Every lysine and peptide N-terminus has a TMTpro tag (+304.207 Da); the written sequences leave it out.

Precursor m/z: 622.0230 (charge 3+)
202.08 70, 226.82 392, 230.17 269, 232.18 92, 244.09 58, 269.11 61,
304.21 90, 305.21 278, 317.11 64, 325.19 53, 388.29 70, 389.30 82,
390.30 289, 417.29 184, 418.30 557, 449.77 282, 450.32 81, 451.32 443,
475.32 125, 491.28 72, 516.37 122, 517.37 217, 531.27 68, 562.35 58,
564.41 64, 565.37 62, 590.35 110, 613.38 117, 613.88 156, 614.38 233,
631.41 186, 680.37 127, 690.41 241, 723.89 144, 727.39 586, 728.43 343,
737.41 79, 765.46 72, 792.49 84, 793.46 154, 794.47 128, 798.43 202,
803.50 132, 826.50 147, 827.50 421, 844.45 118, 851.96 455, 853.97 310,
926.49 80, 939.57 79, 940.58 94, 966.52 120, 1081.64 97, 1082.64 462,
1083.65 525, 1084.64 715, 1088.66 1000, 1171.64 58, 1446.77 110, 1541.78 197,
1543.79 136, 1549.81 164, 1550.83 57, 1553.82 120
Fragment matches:
  304.21 y_2(2+)
  449.77 y_4(2+)
  1171.64 y_7
  1446.77 y_9
  723.89 y_9(2+)
  418.30 b_1
  565.37 b_2
  966.52 b_6
  390.30 a_1
  305.21 tag ion
Suggested sequence: IFQGTDYQKR - 90%
Error: -1.5 ppm | Intensity explained: 16% | Cleavages seen: 5 of 9 | Protein match: 3-oxoacid CoA-transferase subunit A (Bd2096, Q6MLB8) | Taxon: Bdellovibrio bacteriovorus | Stretches of unproven order: G4-D6, Y7-Q8, K9-R10

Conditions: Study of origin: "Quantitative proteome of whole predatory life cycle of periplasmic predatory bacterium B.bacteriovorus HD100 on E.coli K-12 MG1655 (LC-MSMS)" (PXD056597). The specimen is from Bdellovibrio bacteriovorus HD100. Sample conditions: strain: HD100 and K-12 MG1655; material: cell pellet; genotype: wild type; medium: Ca/HEPES buffer. The digesting enzyme was trypsin. Instrument used: Orbitrap Fusion Lumos.